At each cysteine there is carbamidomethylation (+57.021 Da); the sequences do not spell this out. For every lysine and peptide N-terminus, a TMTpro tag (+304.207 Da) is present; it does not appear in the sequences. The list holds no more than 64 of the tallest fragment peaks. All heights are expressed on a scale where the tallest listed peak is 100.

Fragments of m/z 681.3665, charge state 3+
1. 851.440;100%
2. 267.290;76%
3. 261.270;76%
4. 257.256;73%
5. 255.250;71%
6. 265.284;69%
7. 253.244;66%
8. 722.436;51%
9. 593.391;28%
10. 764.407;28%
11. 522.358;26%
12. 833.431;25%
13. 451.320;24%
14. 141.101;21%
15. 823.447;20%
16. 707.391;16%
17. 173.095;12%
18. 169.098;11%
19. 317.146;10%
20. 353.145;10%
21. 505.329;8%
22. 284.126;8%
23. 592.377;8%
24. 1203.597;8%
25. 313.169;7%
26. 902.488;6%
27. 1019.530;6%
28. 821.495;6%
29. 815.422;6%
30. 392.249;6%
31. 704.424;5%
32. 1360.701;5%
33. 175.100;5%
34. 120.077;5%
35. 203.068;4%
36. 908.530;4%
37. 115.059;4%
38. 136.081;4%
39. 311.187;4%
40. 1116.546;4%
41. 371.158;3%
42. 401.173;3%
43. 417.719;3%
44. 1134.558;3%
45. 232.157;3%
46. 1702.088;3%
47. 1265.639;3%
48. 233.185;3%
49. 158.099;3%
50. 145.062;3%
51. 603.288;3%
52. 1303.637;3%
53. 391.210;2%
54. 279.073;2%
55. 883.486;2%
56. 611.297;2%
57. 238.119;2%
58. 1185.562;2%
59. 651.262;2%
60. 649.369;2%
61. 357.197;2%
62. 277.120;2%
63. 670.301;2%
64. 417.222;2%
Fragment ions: y1 +K = 451.32 | y2 +A = 522.36 | y3 +A = 593.39 | y4 +E = 722.44 | y5 +V = 821.50 | y6 +S = 908.53 | b1 +S = 392.25 | b2 +L = 505.33 | b4 +SD = 707.39 | b5 +G = 764.41 | b6 +S = 851.44 | b8 +PA = 1019.53 | b9 +D = 1134.56 | y4-H2O = 704.42 | b6-H2O = 833.43 | b9-H2O = 1116.55 | b10-H2O = 1203.60 | a6 = 823.45 | int(PAD) = 284.13 | int(SPAD) = 371.16
Rank 1: SLSDGSPADSVEAAK
Estimated probability: 99%
Alternatives: none
Molecular formula: C74[13C]14H146N18[15N]4O32; Backbone bonds with an ion: 12 of 14; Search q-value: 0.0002; Protein's organism: Cricetulus griseus; Precursor neutral mass: 2041.078 Da; Residues whose order the peaks leave open: S3-D4, P7-A8

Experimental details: The sample originates from Cricetulus griseus. Sample details: run type: fraction series; strain: CHO-K1 GS; material: cells; extract: tryptic peptides, high pH reversed-phase fraction; fraction: fraction 2. Protease used: trypsin. The experiment used timsTOF Pro as its mass spectrometer.